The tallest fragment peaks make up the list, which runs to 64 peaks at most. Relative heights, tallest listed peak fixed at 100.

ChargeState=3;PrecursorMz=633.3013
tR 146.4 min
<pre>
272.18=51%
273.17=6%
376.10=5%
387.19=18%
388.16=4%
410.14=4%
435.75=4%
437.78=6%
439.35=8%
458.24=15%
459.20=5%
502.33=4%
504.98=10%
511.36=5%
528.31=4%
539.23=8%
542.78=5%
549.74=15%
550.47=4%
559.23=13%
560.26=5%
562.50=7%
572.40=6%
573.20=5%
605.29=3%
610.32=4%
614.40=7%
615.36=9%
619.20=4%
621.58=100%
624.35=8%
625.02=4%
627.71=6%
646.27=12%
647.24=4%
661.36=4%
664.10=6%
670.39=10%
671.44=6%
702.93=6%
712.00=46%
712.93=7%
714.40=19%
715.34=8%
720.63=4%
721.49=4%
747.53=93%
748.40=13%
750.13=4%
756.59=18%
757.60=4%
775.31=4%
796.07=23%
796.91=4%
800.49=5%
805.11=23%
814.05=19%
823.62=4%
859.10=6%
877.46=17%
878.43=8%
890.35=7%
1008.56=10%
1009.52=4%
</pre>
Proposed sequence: [TMT6plex]-VQAWYMDESTADPR
How sure: very high, 99%
Not ruled out: nothing close
Mods: a TMT 6/10/11-plex tag on the N-terminus
Formula: C80[13C]4H125N20[15N]O27S
Mass error: -3.1 ppm
Share of listed intensity explained: 57%
Bond coverage: 10 of 13
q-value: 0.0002
Protein match: Acireductone dioxygenase (Adi1, Q562C9)
Stretches of unproven order: V1-A3, P13-R14
Fragment ions: 272.18 [y2] | 387.19 [y3] | 458.24 [y4] | 559.23 [y5] | 646.27 [y6] | 775.31 [y7] | 890.35 [y8] | 528.31 [b3] | 714.40 [b4] | 877.46 [b5] | 1008.56 [b6] | 504.98 [b6++] | 670.39 [b9++] | 756.59 [b11++] | 814.05 [b12++] | 712.00 [b10-H2O++] | 747.53 [b11-H2O++] | 805.11 [b12-H2O++] | 439.35 [b2-H2O or b5++] | 459.20 [y4 iso1] | 560.26 [y5 iso1] | 647.24 [y6 iso1] | 715.34 [b4 iso1] | 878.43 [b5 iso1] | 1009.52 [b6 iso1]

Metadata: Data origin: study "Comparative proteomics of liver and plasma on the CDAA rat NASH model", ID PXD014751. Species of origin: Rattus norvegicus. Sample conditions: strain: Han Wistar (RjHan:WI); time: 12 weeks on diet; diet: CDAA and CSAA animals mixed in one TMT plex. Protease for the digest: trypsin. Instrument: Orbitrap Fusion Lumos, CID. Fragment masses are of low resolution, good to about 0.5 m/z.